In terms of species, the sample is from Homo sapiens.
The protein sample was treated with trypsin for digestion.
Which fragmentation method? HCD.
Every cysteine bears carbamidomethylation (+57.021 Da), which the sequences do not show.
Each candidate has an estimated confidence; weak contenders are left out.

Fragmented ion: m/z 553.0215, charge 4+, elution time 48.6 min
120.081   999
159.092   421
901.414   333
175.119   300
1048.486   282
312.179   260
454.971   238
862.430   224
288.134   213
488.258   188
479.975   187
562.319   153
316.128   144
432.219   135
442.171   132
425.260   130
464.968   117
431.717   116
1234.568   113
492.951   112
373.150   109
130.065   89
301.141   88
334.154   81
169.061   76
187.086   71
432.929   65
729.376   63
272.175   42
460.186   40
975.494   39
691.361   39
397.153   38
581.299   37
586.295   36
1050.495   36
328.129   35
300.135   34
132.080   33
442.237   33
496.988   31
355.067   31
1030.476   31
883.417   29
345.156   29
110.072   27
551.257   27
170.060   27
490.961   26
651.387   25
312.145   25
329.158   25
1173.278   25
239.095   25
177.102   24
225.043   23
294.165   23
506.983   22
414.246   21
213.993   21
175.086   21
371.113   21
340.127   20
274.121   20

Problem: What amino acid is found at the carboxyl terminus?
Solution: That is arginine (R).

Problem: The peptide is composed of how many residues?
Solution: It has 19 residues.

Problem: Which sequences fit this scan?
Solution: (pyro)-QGFGSIRGDFWLGNEHIHR
Match probability: 0.99

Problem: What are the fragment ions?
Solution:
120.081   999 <immonium F>
159.092   421 <immonium W>
901.414   333 <b9>
175.119   300 <y1>
1048.486   282 <b10>
312.179   260 <y2>
454.971   238 <?>
862.430   224 <y7>
288.134   213 <a3>
488.258   188 <y8++>
479.975   187 <?>
562.319   153 <y4>
316.128   144 <b3>
432.219   135 <?>
442.171   132 <b5-H2O>
425.260   130 <y3>
464.968   117 <?>
431.717   116 <y7++>
1234.568   113 <b11>
492.951   112 <?>
373.150   109 <b4>
130.065   89 <?>
301.141   88 <?>
334.154   81 <FW internal>
169.061   76 <b2>
187.086   71 <?>
432.929   65 <?>
729.376   63 <b7>
272.175   42 <?>
460.186   40 <b5>
975.494   39 <?>
691.361   39 <y5>
397.153   38 <?>
581.299   37 <y9++>
586.295   36 <?>
1050.495   36 <?>
328.129   35 <?>
300.135   34 <?>
132.080   33 <?>
442.237   33 <?>
496.988   31 <?>
355.067   31 <?>
1030.476   31 <b10-H2O>
883.417   29 <b9-H2O>
345.156   29 <a4>
110.072   27 <immonium H>
551.257   27 <?>
170.060   27 <?>
490.961   26 <?>
651.387   25 <?>
312.145   25 <?>
329.158   25 <RGD internal>
1173.278   25 <?>
239.095   25 <?>
177.102   24 <?>
225.043   23 <?>
294.165   23 <y2-H2O>
506.983   22 <?>
414.246   21 <GSIR internal>
213.993   21 <?>
175.086   21 <?>
371.113   21 <?>
340.127   20 <?>
274.121   20 <?>